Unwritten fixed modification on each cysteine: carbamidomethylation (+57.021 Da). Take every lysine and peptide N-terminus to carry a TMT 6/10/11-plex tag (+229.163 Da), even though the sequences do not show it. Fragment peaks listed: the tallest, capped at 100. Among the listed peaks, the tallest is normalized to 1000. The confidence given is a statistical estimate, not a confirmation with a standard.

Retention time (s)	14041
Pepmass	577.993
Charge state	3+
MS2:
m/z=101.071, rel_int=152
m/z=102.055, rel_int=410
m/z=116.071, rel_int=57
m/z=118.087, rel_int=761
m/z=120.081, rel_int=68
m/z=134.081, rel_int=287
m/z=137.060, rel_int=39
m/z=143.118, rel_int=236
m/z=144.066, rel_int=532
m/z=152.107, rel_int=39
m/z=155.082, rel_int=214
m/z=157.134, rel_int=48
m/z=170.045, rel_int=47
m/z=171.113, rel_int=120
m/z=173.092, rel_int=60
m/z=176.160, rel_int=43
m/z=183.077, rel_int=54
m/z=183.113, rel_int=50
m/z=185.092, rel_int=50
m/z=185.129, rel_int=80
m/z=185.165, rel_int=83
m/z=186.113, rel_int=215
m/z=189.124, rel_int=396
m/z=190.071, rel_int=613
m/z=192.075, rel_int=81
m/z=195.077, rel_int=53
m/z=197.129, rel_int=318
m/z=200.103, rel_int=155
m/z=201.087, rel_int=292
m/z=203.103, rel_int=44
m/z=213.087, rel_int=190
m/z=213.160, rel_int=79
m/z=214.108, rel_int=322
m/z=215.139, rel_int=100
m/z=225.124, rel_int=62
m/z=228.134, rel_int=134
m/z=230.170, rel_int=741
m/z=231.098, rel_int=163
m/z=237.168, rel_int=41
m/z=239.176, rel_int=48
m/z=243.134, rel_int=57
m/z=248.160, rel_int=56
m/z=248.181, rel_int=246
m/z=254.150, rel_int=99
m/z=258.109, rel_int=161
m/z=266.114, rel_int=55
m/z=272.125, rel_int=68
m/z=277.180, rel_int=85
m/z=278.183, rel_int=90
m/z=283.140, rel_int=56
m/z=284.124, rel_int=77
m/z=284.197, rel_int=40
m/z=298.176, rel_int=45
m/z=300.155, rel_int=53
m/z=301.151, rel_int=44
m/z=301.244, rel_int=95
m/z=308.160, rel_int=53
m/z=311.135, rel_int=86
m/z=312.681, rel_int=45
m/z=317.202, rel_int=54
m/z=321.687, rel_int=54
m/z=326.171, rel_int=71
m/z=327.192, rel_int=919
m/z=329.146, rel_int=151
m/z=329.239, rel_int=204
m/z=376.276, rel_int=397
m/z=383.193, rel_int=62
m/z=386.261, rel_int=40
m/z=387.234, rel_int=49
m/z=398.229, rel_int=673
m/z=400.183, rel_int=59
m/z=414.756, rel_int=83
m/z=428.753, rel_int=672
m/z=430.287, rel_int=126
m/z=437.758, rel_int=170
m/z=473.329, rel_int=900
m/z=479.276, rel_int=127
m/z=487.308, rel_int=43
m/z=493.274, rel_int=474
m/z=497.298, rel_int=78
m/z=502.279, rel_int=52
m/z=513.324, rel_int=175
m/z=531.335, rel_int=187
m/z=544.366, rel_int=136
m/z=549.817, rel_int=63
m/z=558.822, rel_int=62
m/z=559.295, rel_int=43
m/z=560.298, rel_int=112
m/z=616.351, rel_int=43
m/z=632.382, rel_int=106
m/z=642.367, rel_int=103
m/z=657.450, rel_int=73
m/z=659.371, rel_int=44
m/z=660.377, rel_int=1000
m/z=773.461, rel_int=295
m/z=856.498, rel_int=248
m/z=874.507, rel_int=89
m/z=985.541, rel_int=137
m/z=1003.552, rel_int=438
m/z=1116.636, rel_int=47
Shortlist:
1. VTTELTEIVAGAEAV (99%)
Mods: only the fixed ones | Calculated mass: 1730.9505 Da | Cleavages seen: 10 of 14 | Observed mass: 1730.957 Da
Peaks accounted for: 118.087 -> y1, 189.124 -> y2, 329.239 -> b1, 430.287 -> b2, 531.335 -> b3, 660.377 -> b4, 773.461 -> b5, 874.507 -> b6, 1003.552 -> b7, 1116.636 -> b8, 171.113 -> y2-H2O, 300.155 -> y3-H2O, 513.324 -> b3-H2O, 642.367 -> b4-H2O, 856.498 -> b6-H2O, 985.541 -> b7-H2O, 301.244 -> a1, 632.382 -> a4, 200.103 -> internal AGA, 228.134 -> internal VAG, 258.109 -> internal GAE, 272.125 -> internal AEA, 284.197 -> internal IVA, 329.146 -> internal AGAE, 102.055 -> imm E, 230.170 -> cleaved tag

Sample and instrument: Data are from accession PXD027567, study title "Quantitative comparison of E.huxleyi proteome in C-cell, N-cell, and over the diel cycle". The material is from Emiliania huxleyi. The digesting enzyme was trypsin. Acquisition details: instrument Q Exactive HF, fragmentation HCD.